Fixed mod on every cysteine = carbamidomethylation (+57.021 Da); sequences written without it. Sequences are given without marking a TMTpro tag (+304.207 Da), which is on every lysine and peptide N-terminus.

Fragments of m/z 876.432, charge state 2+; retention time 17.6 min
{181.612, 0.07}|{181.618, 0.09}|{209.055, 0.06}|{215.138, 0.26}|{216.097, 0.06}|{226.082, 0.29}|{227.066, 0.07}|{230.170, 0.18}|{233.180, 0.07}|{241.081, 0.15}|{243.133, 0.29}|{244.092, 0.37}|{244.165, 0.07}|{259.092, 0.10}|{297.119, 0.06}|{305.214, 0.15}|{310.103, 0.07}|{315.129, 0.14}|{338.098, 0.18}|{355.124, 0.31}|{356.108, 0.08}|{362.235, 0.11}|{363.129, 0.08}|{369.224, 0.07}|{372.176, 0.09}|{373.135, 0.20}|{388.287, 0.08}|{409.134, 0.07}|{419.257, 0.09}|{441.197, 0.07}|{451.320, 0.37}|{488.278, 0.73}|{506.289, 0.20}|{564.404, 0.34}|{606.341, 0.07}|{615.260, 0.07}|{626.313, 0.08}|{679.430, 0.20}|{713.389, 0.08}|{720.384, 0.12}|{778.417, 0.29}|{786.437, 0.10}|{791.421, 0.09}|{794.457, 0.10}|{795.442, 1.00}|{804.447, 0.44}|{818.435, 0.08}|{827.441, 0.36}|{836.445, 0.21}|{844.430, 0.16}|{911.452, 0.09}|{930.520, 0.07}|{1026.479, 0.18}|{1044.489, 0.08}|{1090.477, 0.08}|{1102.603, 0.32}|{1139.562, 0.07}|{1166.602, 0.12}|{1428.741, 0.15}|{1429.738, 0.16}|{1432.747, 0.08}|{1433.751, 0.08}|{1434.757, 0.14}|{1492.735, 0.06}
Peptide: GGS(ph)PQM(ox)DDIK - firm, 99%
PTMs: phosphorylation on S3 and oxidation on M6
Theoretical neutral mass: 1750.8458 Da
Intensity explained: 30%
Protein: Translation initiation factor eIF2B subunit epsilon (EIF2B5, Q13144)
Taxon: Homo sapiens
Neutral mass: 1750.849 Da
Residues whose order the peaks leave open: P4-M6
Marked peaks: [(488.278, "b3-H3PO4"), (451.320, "y1"), (827.441, "prec-H3PO4^2"), (564.404, "y2"), (1102.603, "y7-CH4SO"), (679.430, "y3"), (844.430, "prec-CH4SO^2"), (305.214, "whole tag"), (1166.602, "y7"), (362.235, "b1"), (794.457, "y4"), (419.257, "b2"), (713.389, "b5-H3PO4"), (1090.477, "b8-H3PO4")]

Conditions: This one is from Homo sapiens. Experimental condition: strain: RPE1; material: cells; tmt mix: wild type and Cdh1 mutant, barasertib and untreated. Protein digestion was performed with trypsin. Fragment spectra were generated by HCD and measured on Orbitrap Eclipse.